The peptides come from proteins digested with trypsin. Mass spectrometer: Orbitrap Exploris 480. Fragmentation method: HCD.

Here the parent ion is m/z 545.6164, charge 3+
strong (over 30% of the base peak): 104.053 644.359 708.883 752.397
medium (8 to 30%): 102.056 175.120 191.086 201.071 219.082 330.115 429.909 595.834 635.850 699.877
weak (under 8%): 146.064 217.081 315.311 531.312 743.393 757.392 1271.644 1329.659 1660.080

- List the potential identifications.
  MSEPEEIVRFLER [confident]

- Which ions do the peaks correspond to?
  752.40: y12^2
644.36: y10^2
104.05: M immonium
708.88: y11^2
429.91: y10^3
175.12: y1
201.07: b2-H2O
595.83: y9^2
635.85: y10-NH3^2
330.12: b3-H2O
102.06: E immonium
699.88: y11-H2O^2
219.08: b2
191.09: a2
531.31: y8^2
743.39: y12-H2O^2
217.08: int(SE)